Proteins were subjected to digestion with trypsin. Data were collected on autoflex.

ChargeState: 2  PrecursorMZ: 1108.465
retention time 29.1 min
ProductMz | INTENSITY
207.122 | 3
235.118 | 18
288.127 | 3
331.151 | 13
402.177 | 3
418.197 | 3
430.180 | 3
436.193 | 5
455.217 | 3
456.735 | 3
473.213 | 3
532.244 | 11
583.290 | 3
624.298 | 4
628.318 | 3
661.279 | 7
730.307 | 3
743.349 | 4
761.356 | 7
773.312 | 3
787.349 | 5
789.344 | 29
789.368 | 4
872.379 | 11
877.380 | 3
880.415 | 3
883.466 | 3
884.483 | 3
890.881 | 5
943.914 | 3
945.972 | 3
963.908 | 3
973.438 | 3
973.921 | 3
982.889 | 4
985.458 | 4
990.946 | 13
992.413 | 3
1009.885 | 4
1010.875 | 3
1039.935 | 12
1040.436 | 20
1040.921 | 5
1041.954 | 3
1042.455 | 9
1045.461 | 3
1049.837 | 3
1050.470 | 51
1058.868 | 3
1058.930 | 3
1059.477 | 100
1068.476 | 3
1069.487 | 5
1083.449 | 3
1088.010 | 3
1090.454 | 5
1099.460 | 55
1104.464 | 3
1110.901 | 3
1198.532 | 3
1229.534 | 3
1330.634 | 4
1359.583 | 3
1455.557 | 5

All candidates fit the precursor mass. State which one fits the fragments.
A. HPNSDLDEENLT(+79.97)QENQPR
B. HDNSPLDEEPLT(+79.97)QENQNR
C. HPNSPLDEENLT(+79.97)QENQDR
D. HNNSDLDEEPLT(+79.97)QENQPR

(C)
Ion matches (b and y): 4 for A, 1 for B, 12 for C and 1 for D.

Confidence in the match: 0.99
Marked peaks:
m/z 418.197: y3
m/z 532.244: y4
m/z 661.279: y5
m/z 789.344: y6
m/z 1083.449: y8
m/z 1455.557: y11
m/z 890.881: y14++
m/z 1039.935: y17++
m/z 235.118: b2
m/z 436.193: b4
m/z 761.356: b7
m/z 963.908: b16++
m/z 985.458: y8-H3PO4
m/z 982.889: y16-NH3++
m/z 990.946: y17-H3PO4++
m/z 331.151: b3-H2O
m/z 628.318: b6-H2O
m/z 743.349: b7-H2O
m/z 872.379: b8-H2O
m/z 1229.534: b11-NH3
m/z 207.122: a2
m/z 1059.477: prec-H3PO4++
m/z 1099.460: prec-H2O++
m/z 624.298: int. PNSPLD
m/z 1040.436: y17++ 13C